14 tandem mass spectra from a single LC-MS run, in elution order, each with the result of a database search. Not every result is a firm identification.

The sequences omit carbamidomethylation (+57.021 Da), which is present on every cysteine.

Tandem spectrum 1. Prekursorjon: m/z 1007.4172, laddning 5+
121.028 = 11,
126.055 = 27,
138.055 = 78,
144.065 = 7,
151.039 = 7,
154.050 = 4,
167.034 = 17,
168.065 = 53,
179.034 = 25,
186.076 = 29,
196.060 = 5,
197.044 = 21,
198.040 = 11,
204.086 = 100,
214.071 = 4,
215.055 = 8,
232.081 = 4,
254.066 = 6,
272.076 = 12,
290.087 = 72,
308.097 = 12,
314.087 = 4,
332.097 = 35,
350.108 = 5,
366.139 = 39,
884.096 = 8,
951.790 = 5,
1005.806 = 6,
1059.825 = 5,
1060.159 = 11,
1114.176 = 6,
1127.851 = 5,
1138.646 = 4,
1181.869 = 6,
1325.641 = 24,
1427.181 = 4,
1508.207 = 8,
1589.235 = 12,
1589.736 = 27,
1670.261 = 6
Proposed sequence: unidentified

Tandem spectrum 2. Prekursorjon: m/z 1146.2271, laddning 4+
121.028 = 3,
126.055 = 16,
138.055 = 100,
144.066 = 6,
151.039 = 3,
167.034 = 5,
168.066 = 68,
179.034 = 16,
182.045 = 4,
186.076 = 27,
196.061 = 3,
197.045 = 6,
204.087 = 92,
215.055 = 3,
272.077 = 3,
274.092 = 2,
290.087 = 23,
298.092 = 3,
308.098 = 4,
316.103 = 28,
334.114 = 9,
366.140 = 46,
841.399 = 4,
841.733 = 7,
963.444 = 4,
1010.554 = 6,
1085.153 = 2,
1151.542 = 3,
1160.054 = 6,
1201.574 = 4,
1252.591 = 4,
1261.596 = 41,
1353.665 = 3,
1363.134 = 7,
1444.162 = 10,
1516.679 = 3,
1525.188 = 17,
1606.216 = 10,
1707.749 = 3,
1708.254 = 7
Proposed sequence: no reliable match

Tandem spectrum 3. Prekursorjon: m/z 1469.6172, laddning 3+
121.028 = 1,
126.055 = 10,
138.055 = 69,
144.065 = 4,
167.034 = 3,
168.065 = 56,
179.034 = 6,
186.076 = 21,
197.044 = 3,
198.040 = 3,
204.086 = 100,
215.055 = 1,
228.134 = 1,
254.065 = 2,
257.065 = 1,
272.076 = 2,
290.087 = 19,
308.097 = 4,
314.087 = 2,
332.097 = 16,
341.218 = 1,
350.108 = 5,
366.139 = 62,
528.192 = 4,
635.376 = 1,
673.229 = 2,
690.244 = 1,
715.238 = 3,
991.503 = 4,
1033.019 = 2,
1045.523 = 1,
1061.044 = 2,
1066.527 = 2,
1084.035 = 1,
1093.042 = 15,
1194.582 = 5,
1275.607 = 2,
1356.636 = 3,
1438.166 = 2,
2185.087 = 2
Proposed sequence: none found

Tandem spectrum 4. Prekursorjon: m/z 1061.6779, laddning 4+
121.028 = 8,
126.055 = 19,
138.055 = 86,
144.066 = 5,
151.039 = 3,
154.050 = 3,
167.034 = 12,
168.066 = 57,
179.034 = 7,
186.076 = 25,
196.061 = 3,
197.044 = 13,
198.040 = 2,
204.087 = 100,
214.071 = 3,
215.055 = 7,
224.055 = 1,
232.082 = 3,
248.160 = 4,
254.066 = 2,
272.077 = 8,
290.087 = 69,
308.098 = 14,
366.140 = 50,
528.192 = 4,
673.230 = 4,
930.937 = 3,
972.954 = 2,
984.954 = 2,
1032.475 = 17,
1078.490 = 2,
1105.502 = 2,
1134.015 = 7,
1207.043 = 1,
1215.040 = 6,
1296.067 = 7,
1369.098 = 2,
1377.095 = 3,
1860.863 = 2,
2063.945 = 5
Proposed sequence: unknown

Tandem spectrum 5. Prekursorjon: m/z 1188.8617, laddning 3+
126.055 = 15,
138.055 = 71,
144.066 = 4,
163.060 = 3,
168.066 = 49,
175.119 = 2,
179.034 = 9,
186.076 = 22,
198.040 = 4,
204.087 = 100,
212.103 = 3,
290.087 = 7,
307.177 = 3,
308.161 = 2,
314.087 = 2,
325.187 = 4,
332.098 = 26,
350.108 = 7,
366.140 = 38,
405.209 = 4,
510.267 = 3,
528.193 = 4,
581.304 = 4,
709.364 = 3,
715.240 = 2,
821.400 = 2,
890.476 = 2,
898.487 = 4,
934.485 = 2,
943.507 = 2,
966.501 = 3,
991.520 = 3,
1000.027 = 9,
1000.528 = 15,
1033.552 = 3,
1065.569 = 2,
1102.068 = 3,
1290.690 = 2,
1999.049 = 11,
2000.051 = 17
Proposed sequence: NPLGQAQSAVVIN(HexNAc4Hex4NeuGc1)VTER as its M+1 isotope (confidence 90%)
Cleavages seen: 9 of 16 | Species: Mus musculus
Fragment matches:
126.055 = 15 [?],
138.055 = 71 [HexNAc fragment oxonium],
144.066 = 4 [HexNAc fragment oxonium],
163.060 = 3 [?],
168.066 = 49 [HexNAc-2H2O oxonium],
175.119 = 2 [y1],
179.034 = 9 [?],
186.076 = 22 [HexNAc-H2O oxonium],
198.040 = 4 [?],
204.087 = 100 [HexNAc oxonium],
212.103 = 3 [b2],
290.087 = 7 [NeuGc-H2O oxonium],
307.177 = 3 [b3-H2O],
308.161 = 2 [b3-NH3],
314.087 = 2 [?],
325.187 = 4 [b3],
332.098 = 26 [?],
350.108 = 7 [?],
366.140 = 38 [HexHexNAc oxonium],
405.209 = 4 [y3],
510.267 = 3 [b5],
528.193 = 4 [Hex2HexNAc oxonium],
581.304 = 4 [b6],
709.364 = 3 [b7],
715.240 = 2 [?],
821.400 = 2 [?],
890.476 = 2 [?],
898.487 = 4 [Y0++],
934.485 = 2 [?],
943.507 = 2 [?],
966.501 = 3 [b10],
991.520 = 3 [?],
1000.027 = 9 [Y1++],
1000.528 = 15 [Y1++ isotope],
1033.552 = 3 [?],
1065.569 = 2 [b11],
1102.068 = 3 [?],
1290.690 = 2 [?],
1999.049 = 11 [Y1],
2000.051 = 17 [Y1 isotope]

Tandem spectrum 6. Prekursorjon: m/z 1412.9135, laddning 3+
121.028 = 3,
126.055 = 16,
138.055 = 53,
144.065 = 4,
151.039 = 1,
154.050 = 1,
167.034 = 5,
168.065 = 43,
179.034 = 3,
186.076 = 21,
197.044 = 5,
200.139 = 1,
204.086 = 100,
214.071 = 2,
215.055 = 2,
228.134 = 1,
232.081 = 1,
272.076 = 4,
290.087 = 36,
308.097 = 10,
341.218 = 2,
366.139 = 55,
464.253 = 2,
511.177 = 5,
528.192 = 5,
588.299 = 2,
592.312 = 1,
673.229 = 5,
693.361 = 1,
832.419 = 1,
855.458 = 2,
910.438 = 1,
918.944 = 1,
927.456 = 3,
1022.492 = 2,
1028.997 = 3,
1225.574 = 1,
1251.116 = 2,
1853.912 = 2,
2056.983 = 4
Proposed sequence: NLINDYVSNQTQGM(ox)IK, glycosylated (about 2383 Da of glycan, composition uncertain) (confidence 90%)
Fragment matches:
121.028 = 3 [?],
126.055 = 16 [?],
138.055 = 53 [HexNAc fragment oxonium],
144.065 = 4 [HexNAc fragment oxonium],
151.039 = 1 [?],
154.050 = 1 [?],
167.034 = 5 [?],
168.065 = 43 [HexNAc-2H2O oxonium],
179.034 = 3 [?],
186.076 = 21 [HexNAc-H2O oxonium],
197.044 = 5 [?],
200.139 = 1 [a2],
204.086 = 100 [HexNAc oxonium],
214.071 = 2 [?],
215.055 = 2 [?],
228.134 = 1 [b2],
232.081 = 1 [?],
272.076 = 4 [?],
290.087 = 36 [NeuGc-H2O oxonium],
308.097 = 10 [NeuGc oxonium],
341.218 = 2 [b3],
366.139 = 55 [HexHexNAc oxonium],
464.253 = 2 [y4],
511.177 = 5 [?],
528.192 = 5 [Hex2HexNAc oxonium],
588.299 = 2 [?],
592.312 = 1 [y5],
673.229 = 5 [?],
693.361 = 1 [y6],
832.419 = 1 [b7],
855.458 = 2 [?],
910.438 = 1 [?],
918.944 = 1 [?],
927.456 = 3 [Y0++],
1022.492 = 2 [y9],
1028.997 = 3 [Y1++],
1225.574 = 1 [?],
1251.116 = 2 [?],
1853.912 = 2 [Y0],
2056.983 = 4 [Y1]

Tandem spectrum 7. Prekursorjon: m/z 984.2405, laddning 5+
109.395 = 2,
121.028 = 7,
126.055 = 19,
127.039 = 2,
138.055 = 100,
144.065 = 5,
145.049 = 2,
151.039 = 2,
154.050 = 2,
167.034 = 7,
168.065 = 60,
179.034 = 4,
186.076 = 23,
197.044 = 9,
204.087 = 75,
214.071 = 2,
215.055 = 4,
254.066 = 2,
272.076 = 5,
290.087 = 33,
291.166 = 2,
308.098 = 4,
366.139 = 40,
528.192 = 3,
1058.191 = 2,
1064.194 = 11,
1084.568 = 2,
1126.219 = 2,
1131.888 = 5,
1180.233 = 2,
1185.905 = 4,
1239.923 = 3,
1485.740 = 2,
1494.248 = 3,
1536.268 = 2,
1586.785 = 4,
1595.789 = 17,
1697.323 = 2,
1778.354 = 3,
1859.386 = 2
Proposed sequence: unidentified

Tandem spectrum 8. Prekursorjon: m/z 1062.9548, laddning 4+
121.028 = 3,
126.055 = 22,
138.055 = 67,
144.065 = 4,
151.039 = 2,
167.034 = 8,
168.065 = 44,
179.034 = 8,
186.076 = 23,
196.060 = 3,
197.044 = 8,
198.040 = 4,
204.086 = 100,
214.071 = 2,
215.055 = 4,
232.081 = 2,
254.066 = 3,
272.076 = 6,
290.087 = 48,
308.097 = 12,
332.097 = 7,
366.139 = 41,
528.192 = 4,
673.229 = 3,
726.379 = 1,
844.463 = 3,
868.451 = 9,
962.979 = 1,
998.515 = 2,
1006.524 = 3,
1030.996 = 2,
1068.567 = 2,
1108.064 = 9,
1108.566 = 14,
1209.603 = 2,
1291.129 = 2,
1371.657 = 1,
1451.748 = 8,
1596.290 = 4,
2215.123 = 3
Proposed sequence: unknown

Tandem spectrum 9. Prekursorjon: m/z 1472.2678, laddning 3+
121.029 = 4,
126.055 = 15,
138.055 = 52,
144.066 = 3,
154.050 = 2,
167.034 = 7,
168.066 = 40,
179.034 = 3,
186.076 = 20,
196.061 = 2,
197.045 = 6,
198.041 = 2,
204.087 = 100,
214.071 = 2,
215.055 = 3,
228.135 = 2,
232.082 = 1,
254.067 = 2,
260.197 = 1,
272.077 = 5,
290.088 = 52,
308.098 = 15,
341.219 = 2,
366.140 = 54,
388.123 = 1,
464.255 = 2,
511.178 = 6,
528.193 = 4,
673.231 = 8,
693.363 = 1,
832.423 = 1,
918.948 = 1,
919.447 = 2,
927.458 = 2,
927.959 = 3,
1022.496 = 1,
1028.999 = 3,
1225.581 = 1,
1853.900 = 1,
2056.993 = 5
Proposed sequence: NLINDYVSN(HexNAc4Hex7NeuGc2)QTQGM(ox)IK (confidence 90%)
Cleavages seen: 7 of 15 | Species: Mus musculus
Fragment matches:
121.029 = 4 [?],
126.055 = 15 [?],
138.055 = 52 [HexNAc fragment oxonium],
144.066 = 3 [HexNAc fragment oxonium],
154.050 = 2 [?],
167.034 = 7 [?],
168.066 = 40 [HexNAc-2H2O oxonium],
179.034 = 3 [?],
186.076 = 20 [HexNAc-H2O oxonium],
196.061 = 2 [?],
197.045 = 6 [?],
198.041 = 2 [?],
204.087 = 100 [HexNAc oxonium],
214.071 = 2 [?],
215.055 = 3 [?],
228.135 = 2 [b2],
232.082 = 1 [?],
254.067 = 2 [?],
260.197 = 1 [y2],
272.077 = 5 [?],
290.088 = 52 [NeuGc-H2O oxonium],
308.098 = 15 [NeuGc oxonium],
341.219 = 2 [b3],
366.140 = 54 [HexHexNAc oxonium],
388.123 = 1 [?],
464.255 = 2 [y4],
511.178 = 6 [?],
528.193 = 4 [Hex2HexNAc oxonium],
673.231 = 8 [?],
693.363 = 1 [y6],
832.423 = 1 [b7],
918.948 = 1 [?],
919.447 = 2 [b8],
927.458 = 2 [Y0++],
927.959 = 3 [Y0++ isotope],
1022.496 = 1 [y9],
1028.999 = 3 [Y1++],
1225.581 = 1 [?],
1853.900 = 1 [Y0],
2056.993 = 5 [Y1]

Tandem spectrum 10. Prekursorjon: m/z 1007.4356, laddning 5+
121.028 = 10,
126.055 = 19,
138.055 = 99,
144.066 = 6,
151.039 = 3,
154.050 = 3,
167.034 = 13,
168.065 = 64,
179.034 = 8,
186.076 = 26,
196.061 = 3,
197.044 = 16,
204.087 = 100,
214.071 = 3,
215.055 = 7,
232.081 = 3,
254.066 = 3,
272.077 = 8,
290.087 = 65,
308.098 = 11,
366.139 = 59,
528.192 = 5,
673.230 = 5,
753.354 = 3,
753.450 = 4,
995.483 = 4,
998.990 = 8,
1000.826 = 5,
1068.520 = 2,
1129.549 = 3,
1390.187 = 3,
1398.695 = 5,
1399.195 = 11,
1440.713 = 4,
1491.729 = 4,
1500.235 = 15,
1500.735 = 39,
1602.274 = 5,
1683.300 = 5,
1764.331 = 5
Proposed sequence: unidentified

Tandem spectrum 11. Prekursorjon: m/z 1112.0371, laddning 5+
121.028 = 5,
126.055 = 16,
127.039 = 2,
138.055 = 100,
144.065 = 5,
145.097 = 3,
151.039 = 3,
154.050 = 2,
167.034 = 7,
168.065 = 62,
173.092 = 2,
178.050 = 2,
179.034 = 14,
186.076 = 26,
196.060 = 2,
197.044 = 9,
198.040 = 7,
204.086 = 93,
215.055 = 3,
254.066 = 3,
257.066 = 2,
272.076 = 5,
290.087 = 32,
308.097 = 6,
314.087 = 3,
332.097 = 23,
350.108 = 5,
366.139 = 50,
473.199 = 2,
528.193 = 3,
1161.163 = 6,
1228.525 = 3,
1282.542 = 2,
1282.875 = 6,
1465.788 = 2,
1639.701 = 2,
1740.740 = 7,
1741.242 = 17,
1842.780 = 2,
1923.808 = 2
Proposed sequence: no peptide assigned

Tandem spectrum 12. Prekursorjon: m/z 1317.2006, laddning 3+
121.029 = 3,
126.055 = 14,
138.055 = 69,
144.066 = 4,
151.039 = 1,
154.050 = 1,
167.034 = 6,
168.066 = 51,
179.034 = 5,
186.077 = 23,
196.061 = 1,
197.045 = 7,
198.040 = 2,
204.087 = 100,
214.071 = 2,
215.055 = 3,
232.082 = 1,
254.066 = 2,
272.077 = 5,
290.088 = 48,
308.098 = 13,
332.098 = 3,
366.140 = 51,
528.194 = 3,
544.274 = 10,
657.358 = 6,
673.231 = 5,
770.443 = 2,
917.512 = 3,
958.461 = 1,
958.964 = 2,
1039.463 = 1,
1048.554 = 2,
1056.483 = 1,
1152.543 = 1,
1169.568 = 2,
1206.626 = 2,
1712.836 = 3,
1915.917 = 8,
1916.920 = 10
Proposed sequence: YTGN(HexNAc4Hex5NeuGc2)ASAMFILPDQGK (confidence 90%)
Cleavages seen: 6 of 15
Fragment matches:
121.029 = 3 [?],
126.055 = 14 [?],
138.055 = 69 [HexNAc fragment oxonium],
144.066 = 4 [HexNAc fragment oxonium],
151.039 = 1 [?],
154.050 = 1 [?],
167.034 = 6 [?],
168.066 = 51 [HexNAc-2H2O oxonium],
179.034 = 5 [?],
186.077 = 23 [HexNAc-H2O oxonium],
196.061 = 1 [?],
197.045 = 7 [?],
198.040 = 2 [?],
204.087 = 100 [HexNAc oxonium],
214.071 = 2 [?],
215.055 = 3 [?],
232.082 = 1 [?],
254.066 = 2 [?],
272.077 = 5 [?],
290.088 = 48 [NeuGc-H2O oxonium],
308.098 = 13 [NeuGc oxonium],
332.098 = 3 [?],
366.140 = 51 [HexHexNAc oxonium],
528.194 = 3 [Hex2HexNAc oxonium],
544.274 = 10 [y5],
657.358 = 6 [y6],
673.231 = 5 [?],
770.443 = 2 [y7],
917.512 = 3 [y8],
958.461 = 1 [Y1++],
958.964 = 2 [Y1++ isotope],
1039.463 = 1 [b10-NH3],
1048.554 = 2 [y9],
1056.483 = 1 [b10],
1152.543 = 1 [b11-NH3],
1169.568 = 2 [b11],
1206.626 = 2 [y11],
1712.836 = 3 [Y0],
1915.917 = 8 [Y1],
1916.920 = 10 [Y1 isotope]

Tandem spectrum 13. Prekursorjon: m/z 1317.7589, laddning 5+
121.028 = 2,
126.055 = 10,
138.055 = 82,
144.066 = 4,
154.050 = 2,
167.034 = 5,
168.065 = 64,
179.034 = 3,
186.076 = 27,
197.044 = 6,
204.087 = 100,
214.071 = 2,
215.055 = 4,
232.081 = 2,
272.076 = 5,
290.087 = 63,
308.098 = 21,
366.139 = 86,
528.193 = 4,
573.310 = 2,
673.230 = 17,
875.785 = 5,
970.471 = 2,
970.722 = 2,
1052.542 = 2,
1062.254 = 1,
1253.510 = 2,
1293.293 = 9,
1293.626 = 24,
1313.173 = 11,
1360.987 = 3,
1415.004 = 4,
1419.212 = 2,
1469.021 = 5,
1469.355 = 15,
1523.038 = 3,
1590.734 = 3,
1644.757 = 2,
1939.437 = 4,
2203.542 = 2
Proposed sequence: no reliable match

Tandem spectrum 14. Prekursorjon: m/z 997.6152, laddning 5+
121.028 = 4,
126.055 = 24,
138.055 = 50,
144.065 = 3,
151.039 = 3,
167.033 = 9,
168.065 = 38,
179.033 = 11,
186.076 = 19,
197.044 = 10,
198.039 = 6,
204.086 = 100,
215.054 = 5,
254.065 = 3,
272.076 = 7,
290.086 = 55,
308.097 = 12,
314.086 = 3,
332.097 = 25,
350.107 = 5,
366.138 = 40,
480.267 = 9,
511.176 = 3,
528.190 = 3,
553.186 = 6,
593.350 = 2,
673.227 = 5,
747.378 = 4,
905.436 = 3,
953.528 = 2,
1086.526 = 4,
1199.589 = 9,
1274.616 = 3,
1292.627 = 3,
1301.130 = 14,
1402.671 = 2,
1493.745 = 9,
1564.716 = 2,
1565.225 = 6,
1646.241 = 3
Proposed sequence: no peptide assigned

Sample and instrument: In terms of species, the sample is from Mus musculus. Conditions of this sample: material: blood plasma. enzyme=trypsin. How were the ions fragmented? By HCD.